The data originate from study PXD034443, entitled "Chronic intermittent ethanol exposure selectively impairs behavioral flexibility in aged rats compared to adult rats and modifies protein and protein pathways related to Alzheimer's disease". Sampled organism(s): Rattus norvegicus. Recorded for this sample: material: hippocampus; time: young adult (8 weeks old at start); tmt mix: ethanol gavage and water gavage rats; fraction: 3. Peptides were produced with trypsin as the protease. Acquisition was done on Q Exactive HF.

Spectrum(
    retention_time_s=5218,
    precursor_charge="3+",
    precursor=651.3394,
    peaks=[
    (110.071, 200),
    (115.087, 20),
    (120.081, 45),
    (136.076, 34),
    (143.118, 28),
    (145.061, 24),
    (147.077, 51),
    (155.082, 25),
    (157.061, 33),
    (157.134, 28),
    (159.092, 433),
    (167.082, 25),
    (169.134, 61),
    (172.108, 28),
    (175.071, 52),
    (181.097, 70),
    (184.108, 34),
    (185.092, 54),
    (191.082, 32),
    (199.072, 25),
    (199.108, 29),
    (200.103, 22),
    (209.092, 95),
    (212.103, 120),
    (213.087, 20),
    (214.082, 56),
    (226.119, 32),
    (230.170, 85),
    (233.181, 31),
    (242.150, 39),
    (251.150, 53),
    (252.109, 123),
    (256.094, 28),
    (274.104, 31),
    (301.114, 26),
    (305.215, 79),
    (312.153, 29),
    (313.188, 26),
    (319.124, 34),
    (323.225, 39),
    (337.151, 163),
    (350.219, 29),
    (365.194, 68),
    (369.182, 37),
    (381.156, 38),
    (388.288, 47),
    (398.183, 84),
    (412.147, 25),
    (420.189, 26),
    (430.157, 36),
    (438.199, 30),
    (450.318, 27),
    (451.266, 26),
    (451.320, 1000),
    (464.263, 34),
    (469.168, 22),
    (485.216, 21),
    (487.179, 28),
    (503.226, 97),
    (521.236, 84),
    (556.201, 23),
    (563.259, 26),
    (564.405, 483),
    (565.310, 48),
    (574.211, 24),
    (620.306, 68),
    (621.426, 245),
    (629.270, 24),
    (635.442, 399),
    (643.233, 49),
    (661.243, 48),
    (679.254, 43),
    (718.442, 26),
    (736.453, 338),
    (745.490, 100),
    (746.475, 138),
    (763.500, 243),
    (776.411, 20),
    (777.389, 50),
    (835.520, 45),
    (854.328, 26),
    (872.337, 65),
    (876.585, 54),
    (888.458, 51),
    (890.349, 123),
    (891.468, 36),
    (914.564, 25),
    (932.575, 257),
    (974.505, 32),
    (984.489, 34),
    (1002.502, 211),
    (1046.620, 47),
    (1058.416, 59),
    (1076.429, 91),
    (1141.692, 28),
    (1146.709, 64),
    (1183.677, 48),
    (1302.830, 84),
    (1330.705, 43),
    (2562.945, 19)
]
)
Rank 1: SSGSEGSSPNWLQALK[TMTpro]
How sure: secure, 99%
Modifications: a TMTpro tag on K16
Chemical formula: C78[13C]7H135N21[15N]2O29
Precursor mass error: -0.4 ppm
Share of listed intensity explained: 53%
Bonds covered: 9 of 15
Observed mass: 1950.996 Da
Residues the ladder does not order: G3-S4, E5-S8, P9-N10
Ion assignments: y(1) +K[TMTpro] = 451.32, y(2) +L = 564.41, y(3) +A = 635.44, y(4) +Q = 763.50, y(5) +L = 876.59, b(2) +SS = 175.07, b(4) +GS = 319.12, b(8) = 679.25, b(10) +PN = 890.35, b(11) +W = 1076.43, y(4)-H2O = 745.49, y(4)-NH3 = 746.48, b(2)-H2O = 157.06, b(3)-H2O = 214.08, b(4)-H2O = 301.11, b(5)-H2O = 430.16, b(6)-H2O = 487.18, b(7)-H2O = 574.21, b(8)-H2O = 661.24, b(10)-H2O = 872.34, b(11)-H2O = 1058.42, a(2) = 147.08, internal SG = 145.06, internal SP-H2O = 167.08, internal QA-CO = 172.11, internal PN-CO = 184.11, internal SP = 185.09, internal QA = 200.10, internal PN = 212.10, internal LQ = 242.15, internal GSE-H2O = 256.09, internal GSE = 274.10, internal LQA = 313.19, internal PNW = 398.18, internal SPNW = 485.22, Imm-W = 159.09, whole tag = 305.22